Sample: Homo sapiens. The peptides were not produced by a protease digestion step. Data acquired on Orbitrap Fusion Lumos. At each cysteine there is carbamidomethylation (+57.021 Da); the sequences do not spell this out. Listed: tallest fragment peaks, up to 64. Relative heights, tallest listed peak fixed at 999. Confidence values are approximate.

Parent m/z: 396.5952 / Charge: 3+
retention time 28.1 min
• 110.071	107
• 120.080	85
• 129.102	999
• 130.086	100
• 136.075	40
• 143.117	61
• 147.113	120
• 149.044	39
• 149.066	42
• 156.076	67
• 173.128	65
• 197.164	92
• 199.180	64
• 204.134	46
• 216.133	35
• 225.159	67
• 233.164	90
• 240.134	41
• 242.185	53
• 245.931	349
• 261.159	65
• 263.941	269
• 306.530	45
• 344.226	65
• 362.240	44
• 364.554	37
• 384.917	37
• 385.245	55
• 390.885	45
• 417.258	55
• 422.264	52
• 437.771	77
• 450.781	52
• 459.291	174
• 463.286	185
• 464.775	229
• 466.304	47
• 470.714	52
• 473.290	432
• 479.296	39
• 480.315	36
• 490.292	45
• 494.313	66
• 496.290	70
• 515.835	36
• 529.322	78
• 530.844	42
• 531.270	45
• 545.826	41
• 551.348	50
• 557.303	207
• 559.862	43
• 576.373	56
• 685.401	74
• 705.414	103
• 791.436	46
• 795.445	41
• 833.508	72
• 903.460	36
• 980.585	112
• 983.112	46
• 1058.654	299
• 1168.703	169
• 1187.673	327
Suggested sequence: KLLKELTSKK [90%]
PTMs: none
Elemental formula: C54H102N14O15
Matched intensity: 28%
Bond coverage: 7 of 9
From protein: Alpha-1,3-mannosyl-glycoprotein 4-beta-N-acetylglucosaminyltransferase A (MGAT4A, Q9UM21)
Protein positions: 92-101
Taxon: Homo sapiens
Measured neutral mass: 1186.764 Da
Stretches of unproven order: K1-L2, S8-K9
Fragment assignments:
129.10 → y1-H2O
130.09 → y1-NH3
147.11 → y1
225.16 → b2-NH3
242.19 → b2
344.23 → y3-H2O
362.24 → y3
417.26 → y7^2+
463.29 → y4
576.37 → y5
705.41 → y6
833.51 → y7